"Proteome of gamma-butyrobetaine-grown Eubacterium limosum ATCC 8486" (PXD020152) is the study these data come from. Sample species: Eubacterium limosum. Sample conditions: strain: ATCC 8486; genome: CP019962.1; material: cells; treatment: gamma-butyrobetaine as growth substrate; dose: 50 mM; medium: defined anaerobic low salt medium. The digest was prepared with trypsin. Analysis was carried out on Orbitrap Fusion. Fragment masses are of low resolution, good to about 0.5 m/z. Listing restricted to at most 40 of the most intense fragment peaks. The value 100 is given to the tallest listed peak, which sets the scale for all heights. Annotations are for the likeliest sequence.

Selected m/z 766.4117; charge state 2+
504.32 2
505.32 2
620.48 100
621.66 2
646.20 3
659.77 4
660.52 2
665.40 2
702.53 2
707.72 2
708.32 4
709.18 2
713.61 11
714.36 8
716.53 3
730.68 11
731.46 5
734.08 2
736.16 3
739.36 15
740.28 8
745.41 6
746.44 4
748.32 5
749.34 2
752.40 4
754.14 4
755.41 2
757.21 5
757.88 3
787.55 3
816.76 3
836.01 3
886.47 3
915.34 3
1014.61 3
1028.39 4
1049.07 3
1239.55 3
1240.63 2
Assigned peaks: [(504.32, "y4"), (716.53, "y6 +VI"), (787.55, "y7 +A"), (886.47, "y8 +V"), (1014.61, "y10 +GA"), (1239.55, "y12 +PQ"), (620.48, "y12^2+"), (646.20, "b6"), (745.41, "b7 +V"), (915.34, "b9 +AV"), (1028.39, "b10 +I"), (1240.63, "y12 isotope")]
Possible peptides:
* YEPQGAVAVITIDR | 99%
PTMs: none
Molecular formula: C68H110N18O22
Precursor error: +3.0 ppm
Bond coverage: 7 of 13
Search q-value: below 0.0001
Neutral mass: 1530.809 Da